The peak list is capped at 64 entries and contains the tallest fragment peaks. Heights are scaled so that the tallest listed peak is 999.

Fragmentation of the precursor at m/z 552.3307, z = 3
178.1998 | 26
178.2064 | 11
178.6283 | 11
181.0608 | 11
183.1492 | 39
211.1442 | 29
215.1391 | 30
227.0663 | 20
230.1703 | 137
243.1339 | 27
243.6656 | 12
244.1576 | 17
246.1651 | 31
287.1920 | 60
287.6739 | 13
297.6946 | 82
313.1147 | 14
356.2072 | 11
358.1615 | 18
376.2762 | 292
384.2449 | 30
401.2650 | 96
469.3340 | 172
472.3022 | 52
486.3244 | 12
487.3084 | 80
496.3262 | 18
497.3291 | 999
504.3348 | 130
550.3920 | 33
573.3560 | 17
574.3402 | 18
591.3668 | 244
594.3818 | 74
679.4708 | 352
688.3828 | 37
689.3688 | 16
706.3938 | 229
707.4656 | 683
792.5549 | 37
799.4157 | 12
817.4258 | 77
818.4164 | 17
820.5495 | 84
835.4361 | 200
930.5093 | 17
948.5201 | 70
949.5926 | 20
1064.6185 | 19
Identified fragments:
183.15  internal PL-CO
211.14  internal PL
215.14  internal IE-CO
230.17  whole tag
243.13  internal IE
244.16  y2-NH3++
287.19  b1
287.67  y3-NH3++
358.16  internal IED
376.28  y1
384.24  b2
469.33  a3
486.32  y2-H2O
487.31  y2-NH3
497.33  b3
504.33  y2
573.36  y3-H2O
574.34  y3-NH3
591.37  y3
594.38  b4
679.47  a5
688.38  y4-H2O
689.37  y4-NH3
706.39  y4
707.47  b5
792.55  a6
817.43  y5-H2O
818.42  y5-NH3
820.55  b6
835.44  y5
930.51  y6-H2O
948.52  y6
949.59  b7
1064.62  b8
Top candidate: [TMT6plex]-GPLPIIEDSQK[TMT6plex]
Confidence in the match: confident, 99%
Molecular formula: C69[13C]8H129N15[15N]2O22
Theoretical neutral mass: 1653.9707 Da
Bond coverage: 10 of 10
Neutral mass: 1653.970 Da

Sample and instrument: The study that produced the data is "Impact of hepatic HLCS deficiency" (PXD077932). Taxon: Mus musculus. The sample: run type: fraction series; material: liver; genotype: Hlcs floxed; time: 24 h fasted; tmt mix: eGFP-injected control and iCre-injected Hlcs liver knockout; fraction: 5. Proteins were cut into peptides with trypsin. Acquisition details: instrument Orbitrap Fusion Lumos, fragmentation HCD.